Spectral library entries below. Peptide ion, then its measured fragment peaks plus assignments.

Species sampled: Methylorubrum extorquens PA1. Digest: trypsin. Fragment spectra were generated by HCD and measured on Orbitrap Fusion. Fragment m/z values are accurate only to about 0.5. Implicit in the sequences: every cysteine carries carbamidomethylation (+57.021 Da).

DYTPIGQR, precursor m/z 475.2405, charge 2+
136.18 8 Y immonium
153.12 3
171.13 4
175.15 7 y1
181.13 4
183.22 7
202.20 2
233.08 3
237.06 14 y4²⁺
251.06 75 a2
251.98 5
265.06 4
279.01 29 b2
279.98 3
285.69 37 y5²⁺
294.21 2
305.74 2
316.13 5
318.15 3
327.16 18 y6-H2O²⁺
334.09 9
336.21 5 y6²⁺
343.23 3 y3-NH3
360.17 26 y3
361.28 4 y3 iso1
362.21 3
380.10 9 b3
381.23 3 b3 iso1
413.31 3
466.15 4
466.81 2
552.44 3
553.46 5
570.36 100 y5
571.35 18 y5 iso1
627.35 6
628.27 3
671.43 19 y6
672.45 5 y6 iso1
686.47 5
Reliability: 99%